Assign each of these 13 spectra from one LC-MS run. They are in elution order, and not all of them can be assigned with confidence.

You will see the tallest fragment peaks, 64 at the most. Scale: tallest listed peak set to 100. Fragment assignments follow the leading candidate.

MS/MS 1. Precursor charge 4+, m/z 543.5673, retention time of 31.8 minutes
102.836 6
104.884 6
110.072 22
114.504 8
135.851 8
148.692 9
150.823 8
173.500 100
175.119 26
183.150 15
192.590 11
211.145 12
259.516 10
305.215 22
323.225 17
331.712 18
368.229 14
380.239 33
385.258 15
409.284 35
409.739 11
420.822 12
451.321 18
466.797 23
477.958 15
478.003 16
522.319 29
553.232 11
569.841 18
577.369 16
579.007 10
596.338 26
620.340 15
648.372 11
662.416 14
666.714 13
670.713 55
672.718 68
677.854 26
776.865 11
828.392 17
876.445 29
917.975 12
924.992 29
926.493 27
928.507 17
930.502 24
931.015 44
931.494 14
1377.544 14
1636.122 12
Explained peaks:
ion	m/z
y1	175.119
y3	385.258
y4++	409.284
y5++	466.797
b5++	620.340
b6++	677.854
b7+++	596.338
y3-NH3	368.229
intact tag	305.215
Matches:
#1 [+304.2071]-EEEK[+304.2071]DDK[+304.2071]PIR (leaning, 65%)

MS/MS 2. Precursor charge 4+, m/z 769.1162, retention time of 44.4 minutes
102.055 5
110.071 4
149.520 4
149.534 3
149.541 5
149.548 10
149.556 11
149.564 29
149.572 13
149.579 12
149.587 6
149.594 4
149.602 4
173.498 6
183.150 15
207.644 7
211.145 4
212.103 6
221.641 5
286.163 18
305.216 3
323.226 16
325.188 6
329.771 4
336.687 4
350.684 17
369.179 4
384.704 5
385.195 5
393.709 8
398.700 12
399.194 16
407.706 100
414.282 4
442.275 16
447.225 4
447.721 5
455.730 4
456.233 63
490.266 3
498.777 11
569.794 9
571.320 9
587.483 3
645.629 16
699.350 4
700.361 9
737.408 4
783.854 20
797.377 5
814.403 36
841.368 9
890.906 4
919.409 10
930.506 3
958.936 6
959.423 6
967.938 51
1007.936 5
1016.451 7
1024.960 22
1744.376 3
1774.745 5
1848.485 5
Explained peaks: no ion series assigned
Matches: unassigned

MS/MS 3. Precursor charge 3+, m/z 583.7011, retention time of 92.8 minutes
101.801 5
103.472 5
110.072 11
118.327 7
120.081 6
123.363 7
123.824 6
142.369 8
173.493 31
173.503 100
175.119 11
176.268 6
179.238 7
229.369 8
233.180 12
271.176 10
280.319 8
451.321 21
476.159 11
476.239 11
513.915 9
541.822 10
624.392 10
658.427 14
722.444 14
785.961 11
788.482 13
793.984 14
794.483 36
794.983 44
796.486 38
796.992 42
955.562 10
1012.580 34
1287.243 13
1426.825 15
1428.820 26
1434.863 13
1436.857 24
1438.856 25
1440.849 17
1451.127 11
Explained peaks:
ion	m/z
y1	175.119
y6	658.427
y9	955.562
y10	1012.580
b7++	624.392
y2-NH3	271.176
b9-H2O++	722.444
Matches:
#1 [+304.2071]-K[+304.2071]GPAEGVLTLR (fairly confident, 85%)

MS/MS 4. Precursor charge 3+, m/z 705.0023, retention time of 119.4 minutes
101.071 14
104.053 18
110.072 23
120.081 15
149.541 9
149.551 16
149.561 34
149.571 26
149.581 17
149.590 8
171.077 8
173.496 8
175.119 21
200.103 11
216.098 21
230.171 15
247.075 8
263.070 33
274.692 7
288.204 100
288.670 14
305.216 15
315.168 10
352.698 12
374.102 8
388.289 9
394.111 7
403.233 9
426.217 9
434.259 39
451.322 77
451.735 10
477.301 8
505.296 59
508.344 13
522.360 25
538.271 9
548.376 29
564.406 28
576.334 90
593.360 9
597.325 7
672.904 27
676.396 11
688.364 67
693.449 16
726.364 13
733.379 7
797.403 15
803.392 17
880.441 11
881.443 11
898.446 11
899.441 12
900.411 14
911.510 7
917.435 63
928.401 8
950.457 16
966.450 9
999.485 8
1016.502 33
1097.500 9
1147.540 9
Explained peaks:
ion	m/z
y1	175.119
y2	288.204
y3	403.233
y6	688.364
y7	803.392
y8	917.435
y9	1016.502
y10	1147.540
b1	434.259
b2	505.296
b3	576.334
b6	966.450
b7	1097.500
y8-NH3	900.411
y9-NH3	999.485
a2	477.301
AQ internal	200.103
DM internal	247.075
M[+15.9949]D internal	263.070
M[+15.9949]DM internal	394.111
immonium Q	101.071
immonium M	104.053
intact tag	305.216
Matches:
#1 [+304.2071]-EAAQM[+15.9949]DMVNDGVEDLR (confident, 98%)

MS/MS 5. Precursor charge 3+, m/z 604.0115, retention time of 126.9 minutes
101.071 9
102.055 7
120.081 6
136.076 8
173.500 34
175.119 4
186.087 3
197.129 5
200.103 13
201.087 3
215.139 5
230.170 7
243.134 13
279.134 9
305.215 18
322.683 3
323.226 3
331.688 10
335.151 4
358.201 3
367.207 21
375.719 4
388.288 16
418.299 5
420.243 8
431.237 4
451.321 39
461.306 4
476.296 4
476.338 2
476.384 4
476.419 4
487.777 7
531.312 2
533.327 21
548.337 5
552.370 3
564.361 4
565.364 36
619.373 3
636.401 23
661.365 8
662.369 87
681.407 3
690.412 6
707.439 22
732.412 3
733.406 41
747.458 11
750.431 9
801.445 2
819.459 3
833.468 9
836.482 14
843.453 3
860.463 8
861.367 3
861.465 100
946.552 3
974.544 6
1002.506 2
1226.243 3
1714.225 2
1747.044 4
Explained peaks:
ion	m/z
y1	451.321
y2	565.364
y3	636.401
y4	707.439
y5	836.482
b1	420.243
b2	533.327
b3	662.369
b4	733.406
b5	861.465
b6	974.544
y2-NH3	548.337
y3-NH3	619.373
y4-NH3	690.412
y5-NH3	819.459
b5-H2O	843.453
a5	833.468
a6	946.552
AN internal	186.087
AQ internal	200.103
EA internal	201.087
LE-CO internal	215.139
LE internal	243.134
immonium Q	101.071
immonium E	102.055
intact tag	305.215
Matches:
#1 [+304.2071]-DLEAQIEAANK[+304.2071] (confident, 99%)

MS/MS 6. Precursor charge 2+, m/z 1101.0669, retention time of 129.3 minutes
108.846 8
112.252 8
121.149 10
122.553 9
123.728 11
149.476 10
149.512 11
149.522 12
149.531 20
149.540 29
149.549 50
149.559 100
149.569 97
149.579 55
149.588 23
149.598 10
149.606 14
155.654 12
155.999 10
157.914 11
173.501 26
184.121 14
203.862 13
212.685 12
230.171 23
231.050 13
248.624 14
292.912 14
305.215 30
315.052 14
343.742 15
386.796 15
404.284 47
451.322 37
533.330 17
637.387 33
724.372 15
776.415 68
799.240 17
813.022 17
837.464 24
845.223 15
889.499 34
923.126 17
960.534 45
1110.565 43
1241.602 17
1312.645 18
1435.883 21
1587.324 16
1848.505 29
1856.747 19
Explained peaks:
ion	m/z
y1	451.322
y3	637.387
y5	837.464
y8	1110.565
y9	1241.602
y10	1312.645
b1	404.284
b2	533.330
b4	776.415
b5	889.499
b6	960.534
intact tag	305.215
Matches:
#1 [+304.2071]-VEQDLAMGTDAEGEK[+304.2071] (confident, 99%)

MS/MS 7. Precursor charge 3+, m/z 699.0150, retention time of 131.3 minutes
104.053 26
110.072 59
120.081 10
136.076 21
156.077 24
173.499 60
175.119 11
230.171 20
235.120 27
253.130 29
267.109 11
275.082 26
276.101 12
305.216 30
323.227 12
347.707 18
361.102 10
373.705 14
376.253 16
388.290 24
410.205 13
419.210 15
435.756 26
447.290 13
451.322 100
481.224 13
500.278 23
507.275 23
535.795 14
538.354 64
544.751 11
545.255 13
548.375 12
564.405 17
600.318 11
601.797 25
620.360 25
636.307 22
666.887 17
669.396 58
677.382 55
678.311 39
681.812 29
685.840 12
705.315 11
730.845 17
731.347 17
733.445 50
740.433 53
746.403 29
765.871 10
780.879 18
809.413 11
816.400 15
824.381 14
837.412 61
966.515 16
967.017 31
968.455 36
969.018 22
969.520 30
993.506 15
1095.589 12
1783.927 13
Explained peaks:
ion	m/z
y1	451.322
y2	538.354
y3	669.396
y4	740.433
b1	376.253
b2	447.290
b4	677.382
b5	837.412
b6	968.455
a5	809.413
immonium M	104.053
intact tag	305.216
Matches:
#1 [+304.2071]-AATEC[+57.0215]MC[+57.0215]NLAMSK[+304.2071] (confident, 99%)

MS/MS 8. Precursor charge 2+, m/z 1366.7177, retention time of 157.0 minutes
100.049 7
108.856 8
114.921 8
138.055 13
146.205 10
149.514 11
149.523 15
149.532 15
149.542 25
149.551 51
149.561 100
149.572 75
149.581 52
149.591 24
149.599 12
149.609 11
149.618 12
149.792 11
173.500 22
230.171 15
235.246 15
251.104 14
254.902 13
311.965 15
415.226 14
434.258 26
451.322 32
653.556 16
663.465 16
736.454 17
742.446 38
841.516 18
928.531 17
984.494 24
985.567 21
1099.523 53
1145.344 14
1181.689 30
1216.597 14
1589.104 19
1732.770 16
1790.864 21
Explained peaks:
ion	m/z
y1	451.322
y3	742.446
y4	841.516
y6	985.567
y8	1181.689
b1	434.258
b6	984.494
b7	1099.523
Matches:
#1 [+304.2071]-ESTSFQDVGPQAPVGSVYQK[+304.2071] (fairly confident, 90%)

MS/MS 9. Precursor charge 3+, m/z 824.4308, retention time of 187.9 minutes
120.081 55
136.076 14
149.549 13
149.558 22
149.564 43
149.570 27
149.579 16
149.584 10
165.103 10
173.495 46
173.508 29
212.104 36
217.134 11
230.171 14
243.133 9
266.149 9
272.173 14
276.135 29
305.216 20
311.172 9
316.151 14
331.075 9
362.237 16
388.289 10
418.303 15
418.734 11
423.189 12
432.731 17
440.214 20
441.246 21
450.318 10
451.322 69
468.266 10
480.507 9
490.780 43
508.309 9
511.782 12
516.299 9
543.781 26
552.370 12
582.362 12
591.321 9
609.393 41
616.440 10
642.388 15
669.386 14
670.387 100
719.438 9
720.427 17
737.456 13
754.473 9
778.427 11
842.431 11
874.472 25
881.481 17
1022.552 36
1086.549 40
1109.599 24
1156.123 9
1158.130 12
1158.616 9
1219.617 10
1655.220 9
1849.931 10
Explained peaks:
ion	m/z
y1	451.322
y4	842.431
y6	1086.549
y6++	543.781
b1	362.237
b4	670.387
b6	881.481
b8	1109.599
y4-CH4SO	778.427
y6-CH4SO	1022.552
y6-CH4SO++	511.782
y7-H2O++	591.321
a4	642.388
PNV internal	311.172
PNVE internal	440.214
immonium F	120.081
immonium Y	136.076
intact tag	305.216
Matches:
#1 [+304.2071]-GPPNPNVEYIPFDEM[+15.9949]K[+304.2071] (fairly confident, 90%)

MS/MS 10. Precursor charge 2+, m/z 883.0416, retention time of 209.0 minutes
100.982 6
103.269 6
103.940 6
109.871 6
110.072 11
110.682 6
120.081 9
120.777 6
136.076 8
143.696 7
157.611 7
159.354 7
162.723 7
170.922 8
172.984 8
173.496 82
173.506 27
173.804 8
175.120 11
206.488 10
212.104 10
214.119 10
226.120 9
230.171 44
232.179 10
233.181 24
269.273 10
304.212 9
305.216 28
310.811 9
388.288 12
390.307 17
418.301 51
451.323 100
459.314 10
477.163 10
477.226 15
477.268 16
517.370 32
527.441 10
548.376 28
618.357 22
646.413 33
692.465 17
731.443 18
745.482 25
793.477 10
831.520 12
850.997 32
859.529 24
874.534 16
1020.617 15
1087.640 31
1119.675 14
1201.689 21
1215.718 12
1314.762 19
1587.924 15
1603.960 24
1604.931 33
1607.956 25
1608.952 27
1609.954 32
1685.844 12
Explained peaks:
ion	m/z
y1	451.323
y7	1020.617
y8	1119.675
b1	418.301
b3	646.413
b4	745.482
b9	1201.689
b10	1314.762
y5-NH3	859.529
a1	390.307
p-NH3++	874.534
intact tag	305.216
Matches:
#1 [+304.2071]-LDLVGSSQPIK[+304.2071] (tentative, 45%)

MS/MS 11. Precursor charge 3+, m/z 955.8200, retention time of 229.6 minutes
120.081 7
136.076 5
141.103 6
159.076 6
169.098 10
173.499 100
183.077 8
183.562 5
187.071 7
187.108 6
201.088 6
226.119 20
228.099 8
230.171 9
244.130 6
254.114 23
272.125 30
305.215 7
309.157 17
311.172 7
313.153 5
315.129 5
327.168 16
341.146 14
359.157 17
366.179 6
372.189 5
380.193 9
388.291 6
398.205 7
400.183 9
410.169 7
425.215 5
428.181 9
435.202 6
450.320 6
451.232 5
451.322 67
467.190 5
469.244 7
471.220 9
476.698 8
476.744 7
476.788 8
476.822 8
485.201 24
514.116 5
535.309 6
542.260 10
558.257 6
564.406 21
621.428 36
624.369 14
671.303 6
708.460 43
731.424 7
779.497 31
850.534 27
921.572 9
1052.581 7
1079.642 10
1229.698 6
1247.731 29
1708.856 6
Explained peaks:
ion	m/z
y1	451.322
y2	564.406
y3	621.428
y4	708.460
y5	779.497
y6	850.534
y7	921.572
y9	1079.642
y11	1247.731
y11++	624.369
b2	201.088
b3	272.125
b4	359.157
b8	671.303
b2-H2O	183.077
b3-H2O	254.114
b4-H2O	341.146
b5-H2O	428.181
b6-H2O	485.201
a3	244.130
PA-CO internal	141.103
SA internal	159.076
PA internal	169.098
DA internal	187.071
GPA internal	226.119
PAAA internal	311.172
SGPA internal	313.153
DAGA internal	315.129
PAGT internal	327.168
PAGTA internal	398.205
PAGTAA internal	469.244
immonium F	120.081
intact tag	305.215
Matches:
#1 [+42.0106]-ASASSGPAAAGFSSLDAGAPAGTAAASGIK[+304.2071] (fairly confident, 90%)

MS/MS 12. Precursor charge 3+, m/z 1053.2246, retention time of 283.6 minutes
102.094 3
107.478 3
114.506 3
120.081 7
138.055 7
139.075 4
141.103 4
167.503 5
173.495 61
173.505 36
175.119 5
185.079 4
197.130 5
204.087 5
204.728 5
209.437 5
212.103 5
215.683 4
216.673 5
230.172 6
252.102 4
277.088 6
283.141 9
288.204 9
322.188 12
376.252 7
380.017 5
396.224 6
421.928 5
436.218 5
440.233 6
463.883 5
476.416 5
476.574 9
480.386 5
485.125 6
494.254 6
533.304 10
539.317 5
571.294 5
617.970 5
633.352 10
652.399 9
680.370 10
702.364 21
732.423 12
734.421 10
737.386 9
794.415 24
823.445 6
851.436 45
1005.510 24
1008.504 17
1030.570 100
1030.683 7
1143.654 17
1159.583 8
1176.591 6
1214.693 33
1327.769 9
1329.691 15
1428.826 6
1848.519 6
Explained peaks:
ion	m/z
y1	175.119
y2	322.188
y6	734.421
y9	1030.570
y10	1143.654
y11	1214.693
y12	1327.769
y13	1428.826
b4	533.304
b5	680.370
b6	737.386
b7	794.415
b8	851.436
b10	1005.510
b12	1159.583
b14	1329.691
a8	823.445
GGP internal	212.103
immonium F	120.081
Matches:
#1 [+304.2071]-GGGGFGGGPGPGGLQSGQTIALPAQGLIEFR (confident, 99%)

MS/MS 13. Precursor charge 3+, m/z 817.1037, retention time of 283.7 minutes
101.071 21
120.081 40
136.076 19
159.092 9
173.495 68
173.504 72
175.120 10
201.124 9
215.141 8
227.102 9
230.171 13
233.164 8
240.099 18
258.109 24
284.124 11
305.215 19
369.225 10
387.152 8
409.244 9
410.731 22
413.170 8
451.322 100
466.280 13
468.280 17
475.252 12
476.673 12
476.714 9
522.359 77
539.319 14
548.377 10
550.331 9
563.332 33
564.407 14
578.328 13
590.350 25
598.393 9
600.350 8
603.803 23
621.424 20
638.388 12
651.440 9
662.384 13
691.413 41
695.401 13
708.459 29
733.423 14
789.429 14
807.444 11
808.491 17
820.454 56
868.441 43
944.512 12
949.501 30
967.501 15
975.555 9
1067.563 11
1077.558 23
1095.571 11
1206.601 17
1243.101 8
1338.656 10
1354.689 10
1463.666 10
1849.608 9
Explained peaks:
ion	m/z
y1	451.322
y2	522.359
y3	621.424
y4	708.459
b2	578.328
b3	691.413
b4	820.454
b5	949.501
b6	1077.558
b7	1206.601
a2	550.331
EEQ internal	387.152
immonium Q	101.071
immonium F	120.081
immonium W	159.092
intact tag	305.215
Matches:
#1 [+304.2071]-SWIEEQEMGSFLSVAK[+304.2071] (confident, 99%)

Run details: The biological material was derived from Mus musculus. Proteins were subjected to digestion with trypsin. Fragmentation by HCD; spectra measured on Orbitrap Fusion.